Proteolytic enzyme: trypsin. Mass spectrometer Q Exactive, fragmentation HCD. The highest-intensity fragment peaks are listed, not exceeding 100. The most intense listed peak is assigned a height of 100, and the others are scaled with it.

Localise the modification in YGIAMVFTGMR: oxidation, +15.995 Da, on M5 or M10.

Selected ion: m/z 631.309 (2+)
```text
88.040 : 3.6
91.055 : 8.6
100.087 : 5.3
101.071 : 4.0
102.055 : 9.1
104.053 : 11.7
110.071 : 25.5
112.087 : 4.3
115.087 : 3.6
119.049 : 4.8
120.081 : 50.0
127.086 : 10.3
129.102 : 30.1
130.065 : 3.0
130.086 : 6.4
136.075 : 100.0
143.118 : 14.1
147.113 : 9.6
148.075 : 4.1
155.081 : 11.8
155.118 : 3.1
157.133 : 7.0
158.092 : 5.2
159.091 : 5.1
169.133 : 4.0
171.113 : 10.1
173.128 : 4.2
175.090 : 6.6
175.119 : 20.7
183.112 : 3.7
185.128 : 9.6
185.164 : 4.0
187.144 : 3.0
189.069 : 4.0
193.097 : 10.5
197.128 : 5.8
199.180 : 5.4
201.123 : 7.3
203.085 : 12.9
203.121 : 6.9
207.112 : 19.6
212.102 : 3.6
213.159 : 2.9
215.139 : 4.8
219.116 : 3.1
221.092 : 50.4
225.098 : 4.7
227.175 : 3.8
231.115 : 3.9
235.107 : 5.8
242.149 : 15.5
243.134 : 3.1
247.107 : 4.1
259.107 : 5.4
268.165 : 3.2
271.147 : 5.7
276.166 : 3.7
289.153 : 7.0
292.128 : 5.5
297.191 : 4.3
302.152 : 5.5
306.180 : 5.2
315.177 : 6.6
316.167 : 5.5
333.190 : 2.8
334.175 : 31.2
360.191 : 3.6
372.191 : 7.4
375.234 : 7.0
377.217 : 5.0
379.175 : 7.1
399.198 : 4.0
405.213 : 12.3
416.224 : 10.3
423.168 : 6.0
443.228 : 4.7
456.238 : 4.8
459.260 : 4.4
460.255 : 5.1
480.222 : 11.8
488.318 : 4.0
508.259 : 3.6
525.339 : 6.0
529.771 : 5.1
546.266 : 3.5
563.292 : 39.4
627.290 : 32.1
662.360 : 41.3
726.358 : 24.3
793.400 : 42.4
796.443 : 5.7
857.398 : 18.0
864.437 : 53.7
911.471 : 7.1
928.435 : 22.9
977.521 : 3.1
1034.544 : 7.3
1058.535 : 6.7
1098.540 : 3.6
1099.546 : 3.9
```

On the basis of y4 at 480.222, y5 at 627.290 and y6 at 726.358, the site that fits is M10, not M5. The site is M10, that is, YGIAMVFTGM(+15.99)R.

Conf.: 99%
Peak assignments:
175.12: y1
379.18: y3
480.22: y4
627.29: y5
726.36: y6
857.40: y7
928.44: y8
1098.54: y10
221.09: b2
334.18: b3
405.21: b4
158.09: y1-NH3
315.18: y3-CH4SO
416.22: y4-CH4SO
563.29: y5-CH4SO
662.36: y6-CH4SO
793.40: y7-CH4SO
864.44: y8-CH4SO
977.52: y9-CH4SO
1034.54: y10-CH4SO
316.17: b3-H2O
193.10: a2
306.18: a3
377.22: a4
242.15: int GIA
302.15: int AMV
104.05: immonium M
112.09: immonium R-NH3
120.08: immonium F
136.08: immonium Y
1099.55: y10 isotope